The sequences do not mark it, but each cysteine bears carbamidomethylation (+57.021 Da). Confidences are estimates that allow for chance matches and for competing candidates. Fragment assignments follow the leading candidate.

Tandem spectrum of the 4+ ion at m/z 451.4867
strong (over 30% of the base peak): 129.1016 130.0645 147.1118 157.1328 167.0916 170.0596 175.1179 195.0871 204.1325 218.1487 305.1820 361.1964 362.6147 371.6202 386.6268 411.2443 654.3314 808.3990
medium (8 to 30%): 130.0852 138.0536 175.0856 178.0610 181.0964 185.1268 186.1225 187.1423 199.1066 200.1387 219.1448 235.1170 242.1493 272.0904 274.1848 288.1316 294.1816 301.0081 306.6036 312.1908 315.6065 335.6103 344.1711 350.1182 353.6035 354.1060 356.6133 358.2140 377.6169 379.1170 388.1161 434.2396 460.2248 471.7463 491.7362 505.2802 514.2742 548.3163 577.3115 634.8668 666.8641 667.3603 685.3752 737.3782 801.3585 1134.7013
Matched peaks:
- 175.1179: y1 +R
- 274.1848: y2 +V
- 411.2443: y3 +H
- 654.3314: y5 +NE
- 801.3585: y6 +M(ox)
- 185.1268: b2 +AI
- 242.1493: b3 +G
- 577.3115: b6 +HPT
- 808.3990: y7-CH4SO
- 491.7362: y8-H2O²⁺
- 361.1964: b4-H2O
- 157.1328: a2
- 294.1816: int PTI-H2O
- 312.1908: int PTI
ID: AIGHPTILQAM(ox)NEHVR (high, 99%)
Modified residues: oxidation on M11 | Calculated monoisotopic mass: 1801.9257 Da | Mass error: -4.5 ppm | Cleavages seen: 8 of 15 | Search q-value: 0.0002 | Protein's organism: Nitrospira moscoviensis | Observed mass: 1801.918 Da | Order not fixed by the main ion series: A1-I2, H4-T6, I7-A10, N12-E13

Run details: Species sampled: Nitrospira moscoviensis. Recorded for this sample: run type: fraction series; strain: M-1; genome: NZ_CP011801.1; material: cells; medium: NOB mineral salts medium with nitrite; setting: membrane bioreactor, steady state; extract: soluble protein fraction, high pH reversed-phase fractionated; fraction: high pH fraction 6. Proteolysis was carried out with trypsin. The instrument used was Q Exactive.